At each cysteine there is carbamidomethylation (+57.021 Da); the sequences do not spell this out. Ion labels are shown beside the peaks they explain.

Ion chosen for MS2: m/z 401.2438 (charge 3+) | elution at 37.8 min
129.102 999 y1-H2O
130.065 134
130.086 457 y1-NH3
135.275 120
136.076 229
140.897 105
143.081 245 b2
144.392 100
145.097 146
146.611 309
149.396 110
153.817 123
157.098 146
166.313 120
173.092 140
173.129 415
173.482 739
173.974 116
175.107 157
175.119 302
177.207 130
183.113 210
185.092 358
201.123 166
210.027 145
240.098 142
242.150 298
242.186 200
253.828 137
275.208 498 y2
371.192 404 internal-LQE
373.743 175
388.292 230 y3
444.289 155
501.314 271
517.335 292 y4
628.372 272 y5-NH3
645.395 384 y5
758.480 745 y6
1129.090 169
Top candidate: AATTVLQELKK
Match confidence: firm, 99%
Chemical formula: C53H96N14O17
Mass error: +1.5 ppm
Explained intensity: 43%
Bond coverage: 6 of 10
From protein: Double-stranded RNA-binding protein Staufen homolog 2 (STAU2, Q9NUL3)
Residues: 264-274
Order taken from the database: T3-V5

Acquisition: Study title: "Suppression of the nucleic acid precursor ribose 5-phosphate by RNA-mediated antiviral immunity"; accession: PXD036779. Sample origin: Homo sapiens. Recorded for this sample: strain: HEK293 (PKR suppressed); material: cells; time: 48 h after transfection; extract: GFP-Trap pull-down, tryptic digest. The sample was digested using trypsin. The peptides were measured on Orbitrap Fusion.